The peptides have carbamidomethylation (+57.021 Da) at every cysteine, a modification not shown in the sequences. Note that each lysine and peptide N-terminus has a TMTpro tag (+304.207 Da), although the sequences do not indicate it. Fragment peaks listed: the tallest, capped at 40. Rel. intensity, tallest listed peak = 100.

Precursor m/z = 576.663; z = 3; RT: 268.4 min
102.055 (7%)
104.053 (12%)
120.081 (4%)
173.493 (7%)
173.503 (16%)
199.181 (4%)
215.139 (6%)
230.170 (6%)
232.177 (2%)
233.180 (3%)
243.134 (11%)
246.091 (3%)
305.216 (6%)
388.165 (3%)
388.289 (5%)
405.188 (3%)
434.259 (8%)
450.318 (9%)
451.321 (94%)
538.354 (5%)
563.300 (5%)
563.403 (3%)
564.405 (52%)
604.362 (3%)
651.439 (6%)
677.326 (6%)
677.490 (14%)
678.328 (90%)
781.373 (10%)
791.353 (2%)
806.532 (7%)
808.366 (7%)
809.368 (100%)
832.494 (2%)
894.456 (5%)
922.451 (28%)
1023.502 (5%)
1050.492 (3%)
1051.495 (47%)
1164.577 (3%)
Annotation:
451.321 → y1 +K
564.405 → y2 +L
677.490 → y3 +L
806.532 → y4 +E
434.259 → b1 +E
563.300 → b2 +E
678.328 → b3 +D
809.368 → b4 +M
922.451 → b5 +L
1051.495 → b6 +E
1164.577 → b7 +L
791.353 → b4-H2O
781.373 → a4
894.456 → a5
1023.502 → a6
215.139 → int LE-CO
243.134 → int LE
102.055 → imm E
104.053 → imm M
305.216 → intact tag
Shortlist:
- EEDMLELLK: almost certain
Calculated monoisotopic mass: 1726.9672 Da
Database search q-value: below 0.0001
Measured neutral mass: 1726.967 Da

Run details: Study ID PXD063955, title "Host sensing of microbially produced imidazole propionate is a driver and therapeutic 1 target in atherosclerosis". This one is from Mus musculus. Proteolytic enzyme: trypsin. The mass spectrometer used was Orbitrap Fusion, with HCD as the fragmentation method.